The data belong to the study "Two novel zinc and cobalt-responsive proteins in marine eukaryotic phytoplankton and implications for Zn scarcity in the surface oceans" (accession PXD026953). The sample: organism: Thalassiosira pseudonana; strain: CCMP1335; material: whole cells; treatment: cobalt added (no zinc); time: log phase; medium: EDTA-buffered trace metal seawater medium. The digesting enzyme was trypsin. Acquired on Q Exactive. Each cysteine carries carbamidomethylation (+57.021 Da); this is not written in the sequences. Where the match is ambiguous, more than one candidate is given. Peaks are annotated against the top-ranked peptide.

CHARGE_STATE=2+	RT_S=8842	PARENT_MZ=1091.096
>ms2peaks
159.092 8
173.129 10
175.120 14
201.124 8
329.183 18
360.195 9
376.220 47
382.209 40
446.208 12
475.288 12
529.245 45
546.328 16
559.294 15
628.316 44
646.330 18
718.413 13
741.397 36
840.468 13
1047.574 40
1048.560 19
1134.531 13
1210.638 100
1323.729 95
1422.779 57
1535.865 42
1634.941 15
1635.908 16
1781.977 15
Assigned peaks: y4 376.220 | y5 +V 475.288 | y6 +A 546.328 | y8 +TA 718.413 | y11 +SEI 1047.574 | y12 +Y 1210.638 | y13 +L 1323.729 | y14 +V 1422.779 | y15 +L 1535.865 | y16 +V 1634.941 | y17 +M[+15.9949] 1781.977 | b2 +TV 201.124 | b4 +GA 329.183 | b7 +AM[+15.9949]V 646.330 | b5-H2O 382.209 | b6-H2O 529.245 | b7-H2O 628.316 | b8-H2O 741.397 | b9-H2O 840.468 | a2 173.129 | internal M[+15.9949]VL 360.195
Assignment: TVGAAM[+15.9949]VLVLYSEITAAVAASK 0.99
Molecular formula: C97H165N23O31S
Share of listed intensity explained: 88%
Cleavages seen: 13 of 21
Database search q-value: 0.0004
Protein: ADP/ATP translocase (ANT1, B8BR30)
Location: 280-301
Residues the ladder does not order: T1-V2, G3-A4, S12-I14, T15-A16, A19-K22